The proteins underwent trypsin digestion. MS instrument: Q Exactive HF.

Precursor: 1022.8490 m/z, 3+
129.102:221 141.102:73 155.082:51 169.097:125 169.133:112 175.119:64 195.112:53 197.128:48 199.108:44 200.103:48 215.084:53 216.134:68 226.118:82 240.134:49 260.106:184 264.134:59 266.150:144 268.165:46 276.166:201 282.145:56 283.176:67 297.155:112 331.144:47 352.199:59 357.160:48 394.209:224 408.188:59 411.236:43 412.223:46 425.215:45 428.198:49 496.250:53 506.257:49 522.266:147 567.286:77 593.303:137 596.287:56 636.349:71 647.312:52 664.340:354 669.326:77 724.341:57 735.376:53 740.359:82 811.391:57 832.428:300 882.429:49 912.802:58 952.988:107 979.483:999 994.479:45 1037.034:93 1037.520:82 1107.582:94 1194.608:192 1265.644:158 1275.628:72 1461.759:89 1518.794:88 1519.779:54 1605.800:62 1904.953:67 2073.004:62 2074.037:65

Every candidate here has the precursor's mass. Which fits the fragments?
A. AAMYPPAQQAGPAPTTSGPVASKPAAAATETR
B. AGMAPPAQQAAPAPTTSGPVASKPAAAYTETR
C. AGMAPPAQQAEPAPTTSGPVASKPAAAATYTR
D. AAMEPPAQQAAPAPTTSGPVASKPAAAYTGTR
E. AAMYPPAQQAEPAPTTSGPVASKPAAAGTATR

AGMAPPAQQAAPAPTTSGPVASKPAAAYTETR, choice B.

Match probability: 99%
Assigned peaks:
- 175.119: y1
- 276.166: y2
- 506.257: y4
- 669.326: y5
- 740.359: y6
- 811.391: y7
- 882.429: y8
- 979.483: y9
- 1107.582: y10
- 1194.608: y11
- 1265.644: y12
- 1461.759: y14
- 1518.794: y15
- 1904.953: y19
- 952.988: y19^2
- 1037.034: y21^2
- 260.106: b3
- 331.144: b4
- 428.198: b5
- 596.287: b7
- 724.341: b8
- 994.479: b11
- 141.102: internal AP-CO
- 155.082: internal GP
- 169.097: internal AP
- 169.133: internal PV-CO
- 195.112: internal PP
- 197.128: internal PV
- 199.108: internal PT
- 200.103: internal AQ
- 216.134: internal SK
- 240.134: internal AAP
- 266.150: internal APP
- 268.165: internal PVA
- 297.155: internal PAQ
- 357.160: internal GMAP
- 394.209: internal PPAQ
- 425.215: internal PAQQ
- 496.250: internal PAQQA
- 522.266: internal PPAQQ
- 567.286: internal PAQQAA
- 593.303: internal PPAQQA